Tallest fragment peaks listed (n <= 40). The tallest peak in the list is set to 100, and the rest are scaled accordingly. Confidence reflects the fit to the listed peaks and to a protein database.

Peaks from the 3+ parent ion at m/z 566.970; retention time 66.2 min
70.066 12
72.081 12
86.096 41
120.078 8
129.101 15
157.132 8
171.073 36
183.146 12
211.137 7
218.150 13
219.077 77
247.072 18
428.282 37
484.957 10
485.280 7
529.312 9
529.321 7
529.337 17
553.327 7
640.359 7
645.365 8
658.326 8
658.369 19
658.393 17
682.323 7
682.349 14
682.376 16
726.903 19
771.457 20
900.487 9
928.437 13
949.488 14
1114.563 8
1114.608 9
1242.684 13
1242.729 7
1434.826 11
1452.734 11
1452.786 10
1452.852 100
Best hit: DMPLKDVEIETPIAK
Conf.: 99%
Modified residues: none | Matched intensity: 71% | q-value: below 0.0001 | Source protein: Uracil phosphoribosyltransferase (upp, A5VIQ0) | Residues the ladder does not order: D1-M2, P3-L4, D6-V7, P12-I13, A14-K15
Matched peaks:
- 70.066: P immonium
- 72.081: V immonium
- 86.096: L/I immonium
- 129.101: y1-H2O
- 218.150: y2
- 219.077: a2
- 247.072: b2
- 428.282: y4
- 529.337: y5
- 553.327: int PLKDV
- 640.359: y6-H2O
- 658.369: y6
- 682.323: b6-H2O
- 682.376: int PLKDVE
- 726.903: y13++
- 771.457: y7
- 900.487: y8
- 928.437: b8
- 1114.608: y10
- 1242.684: y11
- 1434.826: y13-H2O
- 1452.852: y13

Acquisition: The sample: organism: Lactobacillus reuteri; strain: ATCC 23272; material: cell pellet; time: 60 h growth; medium: MRS broth, anaerobic. enzyme=trypsin. The measurements were made on TripleTOF 5600.